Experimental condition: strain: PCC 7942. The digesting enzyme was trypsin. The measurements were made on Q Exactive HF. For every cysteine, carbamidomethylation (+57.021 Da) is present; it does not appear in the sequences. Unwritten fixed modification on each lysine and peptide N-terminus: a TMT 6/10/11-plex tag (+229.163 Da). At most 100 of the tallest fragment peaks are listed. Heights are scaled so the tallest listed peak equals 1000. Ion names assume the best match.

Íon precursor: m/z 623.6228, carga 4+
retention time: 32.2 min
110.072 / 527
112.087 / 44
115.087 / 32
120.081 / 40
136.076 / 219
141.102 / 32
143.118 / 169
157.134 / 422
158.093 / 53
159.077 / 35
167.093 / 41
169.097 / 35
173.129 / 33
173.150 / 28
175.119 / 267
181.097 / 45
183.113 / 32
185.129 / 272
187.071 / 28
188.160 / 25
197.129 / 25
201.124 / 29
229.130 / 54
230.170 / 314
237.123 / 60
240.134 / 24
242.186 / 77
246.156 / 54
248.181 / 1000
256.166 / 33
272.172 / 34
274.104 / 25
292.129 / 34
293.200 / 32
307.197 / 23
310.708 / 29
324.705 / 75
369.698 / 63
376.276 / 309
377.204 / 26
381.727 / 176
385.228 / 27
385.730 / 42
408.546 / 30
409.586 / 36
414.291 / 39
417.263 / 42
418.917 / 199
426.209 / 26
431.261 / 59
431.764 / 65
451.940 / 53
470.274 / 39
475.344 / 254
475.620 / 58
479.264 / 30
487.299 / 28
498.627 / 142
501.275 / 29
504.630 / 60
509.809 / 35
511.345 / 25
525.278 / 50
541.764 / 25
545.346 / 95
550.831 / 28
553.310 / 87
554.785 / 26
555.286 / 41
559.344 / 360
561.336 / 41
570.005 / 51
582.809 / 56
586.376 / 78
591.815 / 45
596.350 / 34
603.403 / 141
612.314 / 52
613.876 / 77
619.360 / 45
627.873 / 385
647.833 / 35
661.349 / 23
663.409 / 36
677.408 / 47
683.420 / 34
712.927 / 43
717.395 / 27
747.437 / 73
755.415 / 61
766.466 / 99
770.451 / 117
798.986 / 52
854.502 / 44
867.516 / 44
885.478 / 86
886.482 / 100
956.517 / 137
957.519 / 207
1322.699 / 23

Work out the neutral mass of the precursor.
2490.462 Da [(m/z − 1.00728) × 4].

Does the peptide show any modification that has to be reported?
No, none.

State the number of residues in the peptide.
Residue count: 18.

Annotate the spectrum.
immonium H at 110.07, b9++ at 627.87, b8++ at 559.34, tag ion at 230.17, y1 at 376.28, y2 at 475.34, immonium Y at 136.08, b9+++ at 418.92, y3 at 603.40, y4 at 766.47, y3-NH3 at 586.38, b12-H2O++ at 747.44, b12+++ at 504.63, b11+++ at 475.62, b10+++ at 451.94, b10++ at 677.41, immonium R-NH3 at 112.09, b14-H2O++ at 854.50, y5 at 867.52, b11++ at 712.93, b7++ at 509.81, internal-PNPAV at 479.26, b8-NH3++ at 550.83

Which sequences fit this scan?
RRPPNPAVHVASLTYQVK
P(correct): 0.99